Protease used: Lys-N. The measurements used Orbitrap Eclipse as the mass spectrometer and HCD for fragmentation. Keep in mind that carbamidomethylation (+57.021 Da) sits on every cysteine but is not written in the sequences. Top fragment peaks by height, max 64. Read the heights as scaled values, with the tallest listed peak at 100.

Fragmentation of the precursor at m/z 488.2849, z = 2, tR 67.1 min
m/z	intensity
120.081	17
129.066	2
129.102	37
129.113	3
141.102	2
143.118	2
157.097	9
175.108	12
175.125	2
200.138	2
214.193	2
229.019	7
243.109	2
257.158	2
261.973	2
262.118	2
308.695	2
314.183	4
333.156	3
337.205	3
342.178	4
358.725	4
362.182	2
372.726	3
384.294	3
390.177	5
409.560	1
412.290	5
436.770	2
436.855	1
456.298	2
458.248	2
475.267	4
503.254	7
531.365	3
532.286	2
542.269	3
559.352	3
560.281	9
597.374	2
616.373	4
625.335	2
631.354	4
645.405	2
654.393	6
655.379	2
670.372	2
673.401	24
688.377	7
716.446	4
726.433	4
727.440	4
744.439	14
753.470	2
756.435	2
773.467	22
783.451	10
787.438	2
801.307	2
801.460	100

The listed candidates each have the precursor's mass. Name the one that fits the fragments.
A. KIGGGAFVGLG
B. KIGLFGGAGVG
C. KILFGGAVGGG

B. For the b and y ions, the match counts are 2 for A, 10 for B and 3 for C.

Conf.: high, 99%
Peak labels: 175.11 -> y2, 412.29 -> b4, 559.35 -> b5, 616.37 -> b6, 308.70 -> b6²⁺, 673.40 -> b7, 337.21 -> b7²⁺, 744.44 -> b8, 372.73 -> b8²⁺, 801.46 -> b9, 157.10 -> y2-H2O, 726.43 -> b8-H2O, 783.45 -> b9-H2O, 214.19 -> a2, 384.29 -> a4, 531.37 -> a5, 645.41 -> a7, 716.45 -> a8, 773.47 -> a9, 129.07 -> int(GA), 243.11 -> int(GGAG), 262.12 -> int(FGG), 333.16 -> int(FGGA), 120.08 -> F immonium